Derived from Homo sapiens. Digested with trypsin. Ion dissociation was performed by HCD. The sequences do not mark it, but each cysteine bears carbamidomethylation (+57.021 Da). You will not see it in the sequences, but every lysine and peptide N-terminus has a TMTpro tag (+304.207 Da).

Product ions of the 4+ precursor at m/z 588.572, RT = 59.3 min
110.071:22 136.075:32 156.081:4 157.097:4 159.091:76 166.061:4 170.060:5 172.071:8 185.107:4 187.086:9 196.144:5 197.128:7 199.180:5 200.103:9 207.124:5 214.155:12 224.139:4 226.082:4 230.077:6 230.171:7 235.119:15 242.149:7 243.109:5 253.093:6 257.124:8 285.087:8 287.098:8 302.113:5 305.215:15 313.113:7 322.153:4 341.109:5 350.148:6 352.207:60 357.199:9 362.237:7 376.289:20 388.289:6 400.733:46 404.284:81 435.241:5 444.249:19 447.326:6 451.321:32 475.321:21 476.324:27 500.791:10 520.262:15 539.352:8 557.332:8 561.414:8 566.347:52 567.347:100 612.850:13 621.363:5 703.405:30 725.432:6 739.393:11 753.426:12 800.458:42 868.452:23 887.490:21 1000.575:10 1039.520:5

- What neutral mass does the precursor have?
  From (m/z − 1.00728) × 4 we get 2350.259 Da.

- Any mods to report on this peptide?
  No modification to report.

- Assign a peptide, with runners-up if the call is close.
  {"VYWDNGAQIISPHDK": "very strong"}

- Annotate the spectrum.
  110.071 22 imm(H)
136.075 32 imm(Y)
156.081 4 none
157.097 4 none
159.091 76 imm(W)
166.061 4 none
170.060 5 none
172.071 8 internal NG
185.107 4 none
187.086 9 none
196.144 5 none
197.128 7 none
199.180 5 none
200.103 9 internal AQ
207.124 5 internal PH-CO
214.155 12 internal QI-CO
224.139 4 none
226.082 4 none
230.077 6 internal DN
230.171 7 none
235.119 15 internal PH
242.149 7 internal QI
243.109 5 internal NGA
253.093 6 internal HD
257.124 8 internal GAQ
285.087 8 none
287.098 8 internal DNG
302.113 5 internal WD
305.215 15 cleaved tag
313.113 7 none
322.153 4 internal SPH
341.109 5 none
350.148 6 internal YW
352.207 60 y3++
357.199 9 none
362.237 7 none
376.289 20 a1
388.289 6 none
400.733 46 y4++
404.284 81 b1
435.241 5 y5-H2O++
444.249 19 y5++
447.326 6 none
451.321 32 y1
475.321 21 none
476.324 27 none
500.791 10 y6++
520.262 15 none
539.352 8 a2
557.332 8 y7++
561.414 8 none
566.347 52 y2
567.347 100 b2
612.850 13 y8-NH3++
621.363 5 y8++
703.405 30 y3
725.432 6 a3
739.393 11 none
753.426 12 b3
800.458 42 y4
868.452 23 b4
887.490 21 y5
1000.575 10 y6
1039.520 5 b6

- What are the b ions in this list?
  b1, b2, b3, b4 and b6.

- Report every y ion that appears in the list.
  y1, y2, y3, y4, y5, y6, y7 and y8.

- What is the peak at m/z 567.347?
  m/z 567.347 corresponds to b2, i.e. the first 2 residues (VY), charge 1+.